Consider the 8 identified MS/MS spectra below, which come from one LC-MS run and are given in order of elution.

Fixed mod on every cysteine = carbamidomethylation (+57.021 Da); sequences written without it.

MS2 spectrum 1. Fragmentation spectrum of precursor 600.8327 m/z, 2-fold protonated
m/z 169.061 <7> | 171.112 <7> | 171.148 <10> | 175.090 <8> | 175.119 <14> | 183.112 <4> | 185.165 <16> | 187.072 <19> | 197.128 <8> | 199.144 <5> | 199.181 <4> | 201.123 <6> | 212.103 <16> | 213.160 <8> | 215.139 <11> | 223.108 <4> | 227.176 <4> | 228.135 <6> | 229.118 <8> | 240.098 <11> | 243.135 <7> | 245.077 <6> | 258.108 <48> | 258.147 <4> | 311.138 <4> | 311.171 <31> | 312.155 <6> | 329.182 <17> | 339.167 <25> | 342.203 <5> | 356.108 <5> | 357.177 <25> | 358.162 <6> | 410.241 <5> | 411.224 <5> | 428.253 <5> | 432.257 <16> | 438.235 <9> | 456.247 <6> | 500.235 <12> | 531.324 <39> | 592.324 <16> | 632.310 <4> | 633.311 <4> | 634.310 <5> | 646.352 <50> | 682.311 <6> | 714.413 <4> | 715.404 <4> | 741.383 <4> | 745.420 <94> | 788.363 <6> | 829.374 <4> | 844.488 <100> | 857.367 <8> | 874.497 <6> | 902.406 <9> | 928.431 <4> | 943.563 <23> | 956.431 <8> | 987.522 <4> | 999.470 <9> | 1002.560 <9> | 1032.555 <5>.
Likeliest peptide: EGAVVVDVGISR
Match probability: 99%
Mass error: -0.1 ppm; Precursor neutral mass: 1199.651 Da
Peak labels: 169.06 = b2-H2O, 171.11 = internal AV, 171.15 = internal VV-CO, 175.12 = y1, 183.11 = internal IS-H2O, 187.07 = b2, 199.14 = internal VV, 201.12 = internal IS, 228.14 = internal GAV, 240.10 = b3-H2O, 258.11 = b3, 258.15 = internal GIS, 329.18 = a4, 339.17 = b4-H2O, 357.18 = b4, 428.25 = a5, 432.26 = y4, 438.24 = b5-H2O, 456.25 = b5, 531.32 = y5, 592.32 = p-NH3^2, 646.35 = y6, 745.42 = y7, 844.49 = y8, 943.56 = y9

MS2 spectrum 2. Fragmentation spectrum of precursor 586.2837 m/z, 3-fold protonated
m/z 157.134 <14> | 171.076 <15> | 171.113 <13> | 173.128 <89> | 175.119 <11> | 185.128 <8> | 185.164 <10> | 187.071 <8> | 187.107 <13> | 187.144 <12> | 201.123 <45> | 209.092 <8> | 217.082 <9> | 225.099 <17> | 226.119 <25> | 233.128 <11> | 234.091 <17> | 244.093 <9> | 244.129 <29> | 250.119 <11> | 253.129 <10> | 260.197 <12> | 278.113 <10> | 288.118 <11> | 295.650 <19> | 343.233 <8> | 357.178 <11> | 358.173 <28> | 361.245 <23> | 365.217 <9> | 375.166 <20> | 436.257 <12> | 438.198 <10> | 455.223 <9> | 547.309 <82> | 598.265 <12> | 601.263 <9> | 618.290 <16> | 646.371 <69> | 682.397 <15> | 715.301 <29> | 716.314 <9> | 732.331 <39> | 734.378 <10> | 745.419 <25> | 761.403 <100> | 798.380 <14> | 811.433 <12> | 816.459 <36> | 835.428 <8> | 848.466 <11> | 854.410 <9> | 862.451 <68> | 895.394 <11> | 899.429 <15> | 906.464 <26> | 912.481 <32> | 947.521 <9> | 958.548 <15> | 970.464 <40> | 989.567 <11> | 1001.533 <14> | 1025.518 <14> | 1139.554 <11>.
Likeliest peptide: DKNPYNYTDVGETLK
Match probability: 99%
Mass error: -1.3 ppm; Precursor neutral mass: 1755.829 Da
Peak labels: 171.08 = b3-NH3^2, 187.07 = internal GE, 217.08 = internal TD, 226.12 = b2-H2O, 244.13 = b2, 250.12 = internal YN-CO, 260.20 = y2, 278.11 = internal YN, 288.12 = internal GET, 343.23 = y3-H2O, 358.17 = b3, 361.25 = y3, 375.17 = internal NPY, 438.20 = b4-NH3, 455.22 = b4, 547.31 = y5, 601.26 = b5-NH3, 618.29 = b5, 646.37 = y6, 715.30 = b6-NH3, 732.33 = b6, 761.40 = y7, 862.45 = y8, 895.39 = b7, 1025.52 = y9, 1139.55 = y10

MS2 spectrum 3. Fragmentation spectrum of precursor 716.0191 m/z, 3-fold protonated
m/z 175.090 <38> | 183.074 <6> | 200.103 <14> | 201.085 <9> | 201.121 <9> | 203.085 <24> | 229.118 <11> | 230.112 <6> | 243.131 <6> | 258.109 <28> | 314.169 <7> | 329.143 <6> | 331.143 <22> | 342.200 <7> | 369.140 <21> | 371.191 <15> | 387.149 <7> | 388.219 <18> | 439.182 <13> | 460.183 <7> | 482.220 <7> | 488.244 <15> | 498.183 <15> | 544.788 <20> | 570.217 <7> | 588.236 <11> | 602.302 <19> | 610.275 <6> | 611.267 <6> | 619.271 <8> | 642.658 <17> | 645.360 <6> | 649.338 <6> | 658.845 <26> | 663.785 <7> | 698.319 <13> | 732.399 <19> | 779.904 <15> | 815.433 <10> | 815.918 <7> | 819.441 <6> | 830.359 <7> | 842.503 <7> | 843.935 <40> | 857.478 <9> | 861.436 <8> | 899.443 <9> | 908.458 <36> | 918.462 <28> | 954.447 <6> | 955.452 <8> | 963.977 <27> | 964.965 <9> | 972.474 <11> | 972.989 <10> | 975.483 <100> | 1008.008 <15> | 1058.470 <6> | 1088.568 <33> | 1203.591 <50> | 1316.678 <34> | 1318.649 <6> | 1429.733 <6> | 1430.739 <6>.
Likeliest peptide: MAQEGAEIIDIGGESTRPGSK
Match probability: 99%
Mass error: -0.8 ppm; Precursor neutral mass: 2145.035 Da
Peak labels: 175.09 = a2, 183.07 = internal AE-H2O, 200.10 = internal AQ, 201.09 = internal AE, 201.12 = internal ID-CO, 203.09 = b2, 229.12 = internal ID, 230.11 = internal QE-CO, 243.13 = internal EI, 258.11 = internal QE, 314.17 = internal AEI, 329.14 = internal AQE, 331.14 = b3, 342.20 = internal IID, 371.19 = y4-NH3, 387.15 = internal EGAE, 388.22 = y4, 460.18 = b4, 488.24 = y10^2, 544.79 = y11^2, 588.24 = b6, 602.30 = y12^2, 645.36 = y6, 658.85 = y13^2, 732.40 = y7, 779.90 = y15^2, 815.43 = y16^2, 843.94 = y17^2, 861.44 = y8, 899.44 = y18-H2O^2, 908.46 = y18^2, 918.46 = y9, 963.98 = y19-NH3^2, 972.47 = y19^2, 975.48 = y10, 1008.01 = y20^2, 1058.47 = b10, 1088.57 = y11, 1203.59 = y12, 1316.68 = y13

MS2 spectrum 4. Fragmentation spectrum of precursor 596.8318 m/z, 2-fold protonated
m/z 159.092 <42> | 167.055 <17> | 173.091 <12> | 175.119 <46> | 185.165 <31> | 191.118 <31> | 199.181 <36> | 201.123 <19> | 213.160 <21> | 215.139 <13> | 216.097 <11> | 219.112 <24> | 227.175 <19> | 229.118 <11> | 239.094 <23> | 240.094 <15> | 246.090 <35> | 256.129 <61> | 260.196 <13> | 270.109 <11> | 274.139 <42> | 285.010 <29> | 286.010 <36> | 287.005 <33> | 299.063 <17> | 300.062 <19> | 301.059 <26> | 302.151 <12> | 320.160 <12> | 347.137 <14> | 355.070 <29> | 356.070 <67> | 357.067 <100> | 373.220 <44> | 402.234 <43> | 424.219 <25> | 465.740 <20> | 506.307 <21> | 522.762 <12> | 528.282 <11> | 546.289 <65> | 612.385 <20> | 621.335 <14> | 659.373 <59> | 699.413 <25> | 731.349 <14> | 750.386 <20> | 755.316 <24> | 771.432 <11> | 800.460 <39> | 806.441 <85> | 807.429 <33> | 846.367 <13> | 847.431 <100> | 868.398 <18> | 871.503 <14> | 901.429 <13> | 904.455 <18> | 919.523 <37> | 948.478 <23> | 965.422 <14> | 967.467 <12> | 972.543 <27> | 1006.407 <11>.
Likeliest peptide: SSVLFIGSPSAK
Match probability: 90%
Mass error: -0.7 ppm; Precursor neutral mass: 1191.649 Da
Peak labels: 201.12 = y2-NH3, 256.13 = b3-H2O, 274.14 = b3, 402.23 = y4, 528.28 = y6-H2O, 546.29 = y6, 659.37 = y7, 806.44 = y8, 919.52 = y9

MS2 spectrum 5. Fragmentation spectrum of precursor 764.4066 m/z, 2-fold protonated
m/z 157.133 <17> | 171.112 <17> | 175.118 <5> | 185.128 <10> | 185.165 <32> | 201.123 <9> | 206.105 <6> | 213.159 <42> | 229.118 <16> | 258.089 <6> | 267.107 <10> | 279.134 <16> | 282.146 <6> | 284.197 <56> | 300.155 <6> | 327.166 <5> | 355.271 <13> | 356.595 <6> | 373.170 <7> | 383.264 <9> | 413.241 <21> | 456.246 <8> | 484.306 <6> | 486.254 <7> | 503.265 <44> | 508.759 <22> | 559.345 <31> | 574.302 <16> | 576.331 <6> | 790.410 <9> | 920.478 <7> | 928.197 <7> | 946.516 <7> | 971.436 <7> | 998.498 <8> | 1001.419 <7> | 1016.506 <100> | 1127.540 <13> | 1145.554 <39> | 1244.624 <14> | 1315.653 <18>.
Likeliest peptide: VLAVEPEACPTLTK
Match probability: 90%
Mass error: -1.8 ppm; Precursor neutral mass: 1526.799 Da
Peak labels: 157.13 = internal LA-CO, 171.11 = internal AV, 185.13 = internal LA, 185.17 = a2, 201.12 = internal VE-CO, 213.16 = b2, 229.12 = internal VE, 258.09 = internal CP, 282.15 = internal AVE-H2O, 284.20 = b3, 300.16 = internal AVE, 355.27 = a4, 383.26 = b4, 413.24 = internal LAVE, 508.76 = y9^2, 559.35 = y5, 790.41 = y7, 998.50 = y9-H2O, 1016.51 = y9, 1127.54 = y10-H2O, 1145.55 = y10, 1244.62 = y11, 1315.65 = y12

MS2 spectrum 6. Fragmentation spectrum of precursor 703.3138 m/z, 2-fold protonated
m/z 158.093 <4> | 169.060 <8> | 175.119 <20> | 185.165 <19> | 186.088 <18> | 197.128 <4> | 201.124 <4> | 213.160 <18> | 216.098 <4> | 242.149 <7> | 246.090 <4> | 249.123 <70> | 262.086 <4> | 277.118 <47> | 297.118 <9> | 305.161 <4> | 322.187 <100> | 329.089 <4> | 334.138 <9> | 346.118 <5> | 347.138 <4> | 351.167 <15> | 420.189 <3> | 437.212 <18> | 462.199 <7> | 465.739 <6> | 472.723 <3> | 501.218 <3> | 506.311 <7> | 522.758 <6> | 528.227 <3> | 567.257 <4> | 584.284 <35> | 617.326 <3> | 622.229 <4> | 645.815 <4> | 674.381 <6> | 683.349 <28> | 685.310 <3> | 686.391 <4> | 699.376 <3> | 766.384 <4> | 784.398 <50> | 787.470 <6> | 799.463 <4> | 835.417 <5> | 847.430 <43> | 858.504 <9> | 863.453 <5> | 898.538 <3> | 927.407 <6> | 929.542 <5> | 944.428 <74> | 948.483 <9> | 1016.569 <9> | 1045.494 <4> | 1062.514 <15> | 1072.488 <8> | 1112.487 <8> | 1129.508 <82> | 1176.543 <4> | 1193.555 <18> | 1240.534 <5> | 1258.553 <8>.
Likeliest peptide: FEGQCTVFDFR
Match probability: 99%
Mass error: -0.1 ppm; Precursor neutral mass: 1404.613 Da
Peak labels: 158.09 = y1-NH3, 175.12 = y1, 186.09 = internal GQ, 201.12 = internal TV, 249.12 = a2, 262.09 = internal CT, 277.12 = b2, 305.16 = y2-NH3, 322.19 = y2, 334.14 = b3, 346.12 = internal GQC, 420.19 = y3-NH3, 437.21 = y3, 462.20 = b4, 472.72 = y7^2, 567.26 = y4-NH3, 584.28 = y4, 622.23 = b5, 683.35 = y5, 766.38 = y6-H2O, 784.40 = y6, 927.41 = y7-NH3, 944.43 = y7, 1072.49 = y8, 1112.49 = y9-NH3, 1129.51 = y9, 1240.53 = y10-H2O, 1258.55 = y10

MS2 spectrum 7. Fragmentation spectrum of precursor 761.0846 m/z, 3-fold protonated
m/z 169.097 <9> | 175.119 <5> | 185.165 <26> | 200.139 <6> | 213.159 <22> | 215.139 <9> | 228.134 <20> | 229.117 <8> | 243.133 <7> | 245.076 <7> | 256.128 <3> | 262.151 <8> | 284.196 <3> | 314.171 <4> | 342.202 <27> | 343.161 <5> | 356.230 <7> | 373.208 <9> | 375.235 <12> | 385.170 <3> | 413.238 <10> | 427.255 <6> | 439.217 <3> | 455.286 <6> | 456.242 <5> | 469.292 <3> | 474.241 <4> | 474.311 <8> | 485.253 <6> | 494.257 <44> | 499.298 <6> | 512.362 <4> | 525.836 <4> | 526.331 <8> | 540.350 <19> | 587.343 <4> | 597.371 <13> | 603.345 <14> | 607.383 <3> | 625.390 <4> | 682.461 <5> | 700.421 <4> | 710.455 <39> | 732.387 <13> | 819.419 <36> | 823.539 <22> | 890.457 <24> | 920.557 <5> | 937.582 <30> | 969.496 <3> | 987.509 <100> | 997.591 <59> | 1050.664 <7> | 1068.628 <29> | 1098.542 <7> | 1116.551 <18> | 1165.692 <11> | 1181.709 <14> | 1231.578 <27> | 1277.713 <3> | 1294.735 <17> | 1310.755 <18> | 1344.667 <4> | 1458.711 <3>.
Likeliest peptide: KGGIAIGILNLDEPASEEVLSR
Match probability: 99%
Mass error: -0.2 ppm; Precursor neutral mass: 2280.232 Da
Peak labels: 169.10 = b2-NH3, 175.12 = y1, 200.14 = internal LN-CO, 228.13 = internal LN, 229.12 = internal LD, 245.08 = internal DE, 256.13 = internal PAS, 262.15 = y2, 284.20 = internal IGI, 343.16 = internal NLD, 356.23 = b4, 375.24 = y3, 385.17 = internal EPAS, 456.24 = internal LNLD, 469.29 = b10^2, 485.25 = y9-H2O^2, 494.26 = y9^2, 525.84 = b11^2, 540.35 = b6, 597.37 = b7, 603.35 = y5, 682.46 = a8, 710.46 = b8, 732.39 = y6, 819.42 = y7, 823.54 = b9, 890.46 = y8, 920.56 = b10-NH3, 937.58 = b10, 969.50 = y9-H2O, 987.51 = y9, 1050.66 = b11, 1098.54 = y10-H2O, 1116.55 = y10, 1165.69 = b12, 1231.58 = y11, 1277.71 = b13-NH3, 1294.74 = b13, 1344.67 = y12, 1458.71 = y13
Likely co-fragmented peptide: LVEIAPSLILTPEK/2 at m/z 761.96, with 213.16 = b2, 342.20 = b3, 373.21 = y3, 455.29 = b4, 587.34 = y5, 700.42 = y6, 997.59 = y9, 1068.63 = y10, 1181.71 = y11, 1310.76 = y12

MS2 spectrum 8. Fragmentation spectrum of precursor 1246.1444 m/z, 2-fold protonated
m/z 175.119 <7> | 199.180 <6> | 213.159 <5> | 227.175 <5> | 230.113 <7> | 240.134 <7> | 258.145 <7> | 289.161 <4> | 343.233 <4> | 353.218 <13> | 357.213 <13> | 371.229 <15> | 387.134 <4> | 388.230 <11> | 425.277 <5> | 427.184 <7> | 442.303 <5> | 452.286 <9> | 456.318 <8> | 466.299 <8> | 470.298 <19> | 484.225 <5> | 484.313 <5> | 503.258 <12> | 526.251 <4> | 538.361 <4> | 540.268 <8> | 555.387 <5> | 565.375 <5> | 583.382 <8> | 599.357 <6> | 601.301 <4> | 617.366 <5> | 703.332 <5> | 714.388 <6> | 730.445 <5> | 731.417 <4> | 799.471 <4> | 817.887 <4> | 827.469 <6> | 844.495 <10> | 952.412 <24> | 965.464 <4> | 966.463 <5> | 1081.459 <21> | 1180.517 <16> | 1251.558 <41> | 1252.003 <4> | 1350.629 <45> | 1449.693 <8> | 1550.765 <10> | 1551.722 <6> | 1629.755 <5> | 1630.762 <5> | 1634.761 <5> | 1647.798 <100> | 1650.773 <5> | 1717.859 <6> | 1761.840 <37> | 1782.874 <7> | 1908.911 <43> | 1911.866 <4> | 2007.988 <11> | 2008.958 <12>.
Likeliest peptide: IIGSLVFNPTVVAVEGNYDDVNR
Match probability: 99%
Mass error: -0.5 ppm; Precursor neutral mass: 2490.274 Da
Peak labels: 175.12 = y1, 199.18 = a2, 213.16 = internal LV, 227.18 = b2, 240.13 = internal IGS-H2O, 258.15 = internal IGS, 289.16 = y2, 343.23 = a4, 353.22 = b4-H2O, 357.21 = internal GSLV, 371.23 = b4, 388.23 = y3, 456.32 = a5, 466.30 = b5-H2O, 484.31 = b5, 503.26 = y4, 555.39 = a6, 565.38 = b6-H2O, 583.38 = b6, 730.45 = b7, 827.47 = b8-NH3, 844.50 = b8, 952.41 = y8, 1081.46 = y9, 1180.52 = y10, 1251.56 = y11, 1350.63 = y12, 1449.69 = y13, 1630.76 = y15-NH3, 1647.80 = y15, 1761.84 = y16, 1908.91 = y17, 2007.99 = y18

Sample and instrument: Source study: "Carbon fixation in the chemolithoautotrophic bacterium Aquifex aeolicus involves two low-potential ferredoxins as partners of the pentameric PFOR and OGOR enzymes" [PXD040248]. Source organism: Aquifex aeolicus. Proteins were proteolysed with trypsin. Spectra were acquired by HCD fragmentation; the instrument was Q Exactive.